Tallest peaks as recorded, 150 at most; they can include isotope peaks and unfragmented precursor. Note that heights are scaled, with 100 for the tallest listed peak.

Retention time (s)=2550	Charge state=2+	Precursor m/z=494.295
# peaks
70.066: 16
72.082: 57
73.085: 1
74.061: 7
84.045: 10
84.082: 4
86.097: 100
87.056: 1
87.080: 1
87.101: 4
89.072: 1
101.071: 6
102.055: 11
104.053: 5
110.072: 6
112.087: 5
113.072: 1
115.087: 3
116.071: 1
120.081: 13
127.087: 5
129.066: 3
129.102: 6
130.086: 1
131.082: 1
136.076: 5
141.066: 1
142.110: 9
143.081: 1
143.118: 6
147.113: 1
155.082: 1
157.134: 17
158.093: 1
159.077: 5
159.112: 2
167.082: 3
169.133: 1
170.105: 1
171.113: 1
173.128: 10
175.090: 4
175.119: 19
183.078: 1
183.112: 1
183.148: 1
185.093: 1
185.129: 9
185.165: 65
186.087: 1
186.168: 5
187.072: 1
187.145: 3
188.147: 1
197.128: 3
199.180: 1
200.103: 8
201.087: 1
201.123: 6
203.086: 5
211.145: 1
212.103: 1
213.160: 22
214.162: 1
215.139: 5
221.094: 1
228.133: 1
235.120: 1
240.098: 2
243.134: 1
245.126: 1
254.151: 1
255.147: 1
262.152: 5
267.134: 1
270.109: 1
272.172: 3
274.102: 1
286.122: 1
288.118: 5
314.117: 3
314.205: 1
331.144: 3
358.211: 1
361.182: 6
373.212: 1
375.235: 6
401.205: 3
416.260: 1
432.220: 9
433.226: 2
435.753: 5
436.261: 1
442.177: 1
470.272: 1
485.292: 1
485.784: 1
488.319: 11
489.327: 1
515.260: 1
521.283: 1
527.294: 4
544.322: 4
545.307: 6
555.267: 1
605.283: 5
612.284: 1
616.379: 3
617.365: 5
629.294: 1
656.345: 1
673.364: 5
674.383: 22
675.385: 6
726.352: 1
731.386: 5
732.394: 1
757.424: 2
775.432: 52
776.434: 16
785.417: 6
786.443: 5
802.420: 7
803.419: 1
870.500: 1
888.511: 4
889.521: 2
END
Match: VLTGEIISR
Probability: 99%
Runners-up: none found
Modifications: none
Explained intensity: 66%
Backbone bonds with an ion: 8 of 8
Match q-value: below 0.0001
Peak identities: 86.097 = imm(L/I), 185.165 = a(2), 72.082 = imm(V), 775.432 = y(7), 674.383 = y(6), 213.160 = b(2), 175.119 = y(1), 776.434 = y(7) M+1, 102.055 = imm(E), 488.319 = y(4), 173.128 = internal-IS-CO, 84.045 = imm(E-H2O), 74.061 = imm(T), 201.123 = internal-IS, 675.385 = y(6) M+1, 375.235 = y(3), 262.152 = y(2), 215.139 = internal-LT, 617.365 = y(5), 159.077 = internal-TG, 112.087 = imm(R-NH3), 435.753 = y(8)-H2O^2+, 288.118 = internal-TGE, 186.168 = a(2) M+1, 87.101 = imm(L/I) M+1, 888.511 = y(8), 197.128 = internal-LT-H2O, 187.145 = internal-LT-CO, 401.205 = internal-LTGE, 757.424 = y(7)-H2O, 889.521 = y(8) M+1, 158.093 = y(1)-NH3, 489.327 = y(4) M+1, 243.134 = internal-EI, 870.500 = y(8)-H2O, 131.082 = internal-TG-CO, 183.112 = internal-IS-H2O, 214.162 = b(2) M+1, 187.072 = internal-GE, 73.085 = imm(V) M+1, 270.109 = internal-TGE-H2O, 485.784 = precursor-NH3^2+, 314.205 = b(3), 485.292 = precursor-H2O^2+, 358.211 = y(3)-NH3, 141.066 = internal-TG-H2O, 245.126 = y(2)-NH3, 188.147 = internal-LT-CO M+1

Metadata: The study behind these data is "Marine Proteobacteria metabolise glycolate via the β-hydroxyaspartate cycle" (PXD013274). Sample organism: Paracoccus denitrificans PD1222. Sample details: strain: PD1222; material: cells; time: mid-exponential phase; extract: SDS lysate, tryptic peptides (SP3). For digestion, trypsin was used. The instrument was Q Exactive.